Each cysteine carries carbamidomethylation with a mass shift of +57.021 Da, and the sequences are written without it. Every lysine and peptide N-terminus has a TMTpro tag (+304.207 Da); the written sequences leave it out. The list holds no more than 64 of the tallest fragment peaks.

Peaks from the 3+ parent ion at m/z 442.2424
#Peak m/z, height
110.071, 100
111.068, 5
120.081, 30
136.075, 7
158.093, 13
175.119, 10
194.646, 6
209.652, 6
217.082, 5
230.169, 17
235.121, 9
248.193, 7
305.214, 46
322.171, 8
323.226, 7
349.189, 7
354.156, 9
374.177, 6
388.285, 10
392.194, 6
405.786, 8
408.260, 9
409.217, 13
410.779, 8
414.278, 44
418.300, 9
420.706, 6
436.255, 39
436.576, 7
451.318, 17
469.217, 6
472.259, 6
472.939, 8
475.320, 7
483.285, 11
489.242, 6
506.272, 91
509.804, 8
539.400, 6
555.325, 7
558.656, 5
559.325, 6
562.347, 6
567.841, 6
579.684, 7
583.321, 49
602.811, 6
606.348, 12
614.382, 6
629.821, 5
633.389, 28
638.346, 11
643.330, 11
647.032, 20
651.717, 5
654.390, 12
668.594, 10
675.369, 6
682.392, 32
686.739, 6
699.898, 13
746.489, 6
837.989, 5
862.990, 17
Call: MFVHPSFR [99%]
Molecular formula: C56[13C]7H94N14[15N]2O13S | Calculated monoisotopic mass: 1323.7083 Da | Precursor mass error: -2.2 ppm | Intensity explained: 54% | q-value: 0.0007 | Protein's organism: Homo sapiens | Observed mass: 1323.705 Da | Order not fixed by the main ion series: S6-F7
What each peak is:
110.071,imm. H
120.081,imm. F
158.093,y1-NH3
175.119,y1
235.121,internal HP
305.214,whole tag
322.171,y5++
392.194,y3-NH3
408.260,a1
409.217,y3
436.255,b1
469.217,internal HPSF
489.242,y4-NH3
506.272,y4
555.325,a2
583.321,b2
643.330,y5
654.390,a3
682.392,b3

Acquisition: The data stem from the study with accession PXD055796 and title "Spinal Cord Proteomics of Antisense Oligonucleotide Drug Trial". The sample is from Homo sapiens. The sample: run type: fraction series; material: spinal cord tissue; extract: high-pH reversed-phase peptide fraction; fraction: 23. The digest was prepared with trypsin. These are HCD spectra acquired on Orbitrap Astral.